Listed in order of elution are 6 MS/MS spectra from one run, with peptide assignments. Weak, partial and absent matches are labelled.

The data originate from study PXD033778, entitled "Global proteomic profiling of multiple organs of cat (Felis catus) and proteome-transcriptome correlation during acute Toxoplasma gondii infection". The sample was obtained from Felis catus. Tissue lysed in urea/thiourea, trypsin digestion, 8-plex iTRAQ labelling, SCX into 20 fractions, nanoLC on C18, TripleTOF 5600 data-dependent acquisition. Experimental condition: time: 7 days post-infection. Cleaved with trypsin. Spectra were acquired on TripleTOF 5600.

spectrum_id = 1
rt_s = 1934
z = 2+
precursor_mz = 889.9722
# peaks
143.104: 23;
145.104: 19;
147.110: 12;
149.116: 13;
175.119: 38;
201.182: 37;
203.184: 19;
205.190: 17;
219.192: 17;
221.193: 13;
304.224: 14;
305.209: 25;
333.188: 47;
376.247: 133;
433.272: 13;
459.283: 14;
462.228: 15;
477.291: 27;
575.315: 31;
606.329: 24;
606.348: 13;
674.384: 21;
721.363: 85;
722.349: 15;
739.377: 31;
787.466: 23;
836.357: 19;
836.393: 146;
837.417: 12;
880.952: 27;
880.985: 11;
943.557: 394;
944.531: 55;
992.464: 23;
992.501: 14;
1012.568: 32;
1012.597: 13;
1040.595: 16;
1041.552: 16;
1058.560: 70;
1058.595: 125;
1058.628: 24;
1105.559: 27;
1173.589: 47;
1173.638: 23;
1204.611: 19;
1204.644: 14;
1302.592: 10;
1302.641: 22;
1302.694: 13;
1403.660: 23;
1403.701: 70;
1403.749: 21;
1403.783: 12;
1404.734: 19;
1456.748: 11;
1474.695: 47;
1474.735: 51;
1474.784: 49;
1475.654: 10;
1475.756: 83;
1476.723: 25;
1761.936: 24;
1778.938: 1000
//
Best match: unidentified
Measured neutral mass: 1777.930 Da

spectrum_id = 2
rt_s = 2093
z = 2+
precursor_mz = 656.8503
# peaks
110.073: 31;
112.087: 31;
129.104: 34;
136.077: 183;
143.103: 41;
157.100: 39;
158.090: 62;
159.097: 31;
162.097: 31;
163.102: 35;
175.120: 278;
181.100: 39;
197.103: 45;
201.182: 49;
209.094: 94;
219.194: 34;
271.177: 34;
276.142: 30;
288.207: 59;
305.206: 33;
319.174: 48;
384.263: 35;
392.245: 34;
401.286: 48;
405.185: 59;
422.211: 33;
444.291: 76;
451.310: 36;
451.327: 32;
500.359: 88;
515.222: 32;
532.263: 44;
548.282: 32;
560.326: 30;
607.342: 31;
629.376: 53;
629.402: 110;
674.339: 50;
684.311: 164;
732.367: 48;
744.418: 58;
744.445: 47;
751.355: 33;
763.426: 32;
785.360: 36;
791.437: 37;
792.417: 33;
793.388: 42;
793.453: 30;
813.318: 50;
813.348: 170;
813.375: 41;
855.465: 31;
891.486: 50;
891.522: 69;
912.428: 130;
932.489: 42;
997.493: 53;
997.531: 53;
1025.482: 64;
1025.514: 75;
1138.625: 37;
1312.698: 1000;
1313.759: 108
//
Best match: [Acetyl]-MADGPVAEVLLR
Assignment confidence: low, 45%
Measured neutral mass: 1311.686 Da
Explained peaks: 175.120: y1 | 288.207: y2 | 401.286: y3 | 500.359: y4 | 629.402: y5 | 684.311: b7 | 813.348: b8 | 912.428: b9 | 1025.482: b10 | 158.090: y1-NH3 | 271.177: y2-NH3 | 384.263: y3-NH3 | 785.360: a8 | 1312.698: precursor | 112.087: R-NH3 immonium

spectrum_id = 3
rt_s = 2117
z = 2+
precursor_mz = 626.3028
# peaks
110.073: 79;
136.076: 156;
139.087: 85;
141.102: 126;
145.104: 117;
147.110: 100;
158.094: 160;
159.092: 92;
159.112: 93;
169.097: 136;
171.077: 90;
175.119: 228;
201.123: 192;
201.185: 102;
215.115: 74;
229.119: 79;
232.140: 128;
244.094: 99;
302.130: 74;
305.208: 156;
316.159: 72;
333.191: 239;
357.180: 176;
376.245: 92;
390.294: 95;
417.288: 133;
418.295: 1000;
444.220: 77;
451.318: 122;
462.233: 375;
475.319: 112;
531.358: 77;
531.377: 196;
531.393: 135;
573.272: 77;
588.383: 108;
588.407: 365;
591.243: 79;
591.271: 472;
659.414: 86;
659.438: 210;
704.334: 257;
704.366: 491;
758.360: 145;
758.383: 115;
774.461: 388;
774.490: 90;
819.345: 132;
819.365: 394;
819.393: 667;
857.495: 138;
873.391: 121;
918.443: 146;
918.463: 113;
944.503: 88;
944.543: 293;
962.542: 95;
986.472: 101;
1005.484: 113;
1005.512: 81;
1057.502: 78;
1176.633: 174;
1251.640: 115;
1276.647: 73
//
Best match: no peptide assigned
Measured neutral mass: 1250.591 Da

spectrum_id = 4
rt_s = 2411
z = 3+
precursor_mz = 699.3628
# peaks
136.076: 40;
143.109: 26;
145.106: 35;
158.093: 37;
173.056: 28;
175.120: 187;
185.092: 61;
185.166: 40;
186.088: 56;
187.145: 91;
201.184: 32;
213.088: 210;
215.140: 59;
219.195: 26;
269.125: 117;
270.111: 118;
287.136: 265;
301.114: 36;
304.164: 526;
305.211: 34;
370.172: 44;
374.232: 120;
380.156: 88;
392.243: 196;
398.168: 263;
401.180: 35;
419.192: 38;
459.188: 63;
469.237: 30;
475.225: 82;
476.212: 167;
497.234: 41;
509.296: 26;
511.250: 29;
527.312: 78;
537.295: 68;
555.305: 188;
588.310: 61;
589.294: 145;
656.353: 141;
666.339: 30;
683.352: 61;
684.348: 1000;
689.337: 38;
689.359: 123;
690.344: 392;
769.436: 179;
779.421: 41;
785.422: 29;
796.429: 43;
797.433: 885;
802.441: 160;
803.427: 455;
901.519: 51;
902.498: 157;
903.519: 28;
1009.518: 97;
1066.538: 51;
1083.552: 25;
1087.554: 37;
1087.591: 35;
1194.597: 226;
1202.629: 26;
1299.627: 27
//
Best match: not identified
Measured neutral mass: 2095.067 Da

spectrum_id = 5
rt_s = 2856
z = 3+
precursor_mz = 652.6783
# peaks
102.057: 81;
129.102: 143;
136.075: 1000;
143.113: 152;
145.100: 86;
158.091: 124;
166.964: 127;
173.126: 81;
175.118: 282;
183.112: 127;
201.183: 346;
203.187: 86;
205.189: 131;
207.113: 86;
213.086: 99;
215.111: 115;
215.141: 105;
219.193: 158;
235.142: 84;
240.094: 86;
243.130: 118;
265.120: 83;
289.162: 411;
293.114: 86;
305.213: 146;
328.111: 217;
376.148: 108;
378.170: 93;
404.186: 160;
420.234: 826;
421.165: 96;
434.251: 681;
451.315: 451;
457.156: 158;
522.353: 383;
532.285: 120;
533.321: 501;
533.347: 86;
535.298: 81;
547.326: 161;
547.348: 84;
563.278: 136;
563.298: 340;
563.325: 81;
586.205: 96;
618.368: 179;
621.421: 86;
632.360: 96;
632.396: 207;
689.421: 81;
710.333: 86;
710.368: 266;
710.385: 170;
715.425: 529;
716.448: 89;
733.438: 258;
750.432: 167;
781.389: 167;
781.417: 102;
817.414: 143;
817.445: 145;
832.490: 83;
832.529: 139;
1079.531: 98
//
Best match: not identified
Measured neutral mass: 1955.013 Da

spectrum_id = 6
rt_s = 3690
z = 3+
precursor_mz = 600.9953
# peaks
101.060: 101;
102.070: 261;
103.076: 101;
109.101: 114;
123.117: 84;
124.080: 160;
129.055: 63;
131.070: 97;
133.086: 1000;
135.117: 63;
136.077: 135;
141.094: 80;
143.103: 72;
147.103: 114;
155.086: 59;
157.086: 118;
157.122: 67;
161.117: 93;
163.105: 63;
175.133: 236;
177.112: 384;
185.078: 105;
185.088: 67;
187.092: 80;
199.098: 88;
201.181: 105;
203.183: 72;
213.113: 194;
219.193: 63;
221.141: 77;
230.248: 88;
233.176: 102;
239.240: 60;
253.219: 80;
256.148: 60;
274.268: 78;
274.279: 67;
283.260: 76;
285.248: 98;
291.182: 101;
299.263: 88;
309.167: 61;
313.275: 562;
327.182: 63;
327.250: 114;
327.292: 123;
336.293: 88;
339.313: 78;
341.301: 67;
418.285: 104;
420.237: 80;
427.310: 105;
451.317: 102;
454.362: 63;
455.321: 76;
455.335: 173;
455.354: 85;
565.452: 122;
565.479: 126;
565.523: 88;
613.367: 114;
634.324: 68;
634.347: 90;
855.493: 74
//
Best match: no peptide assigned
Measured neutral mass: 1799.964 Da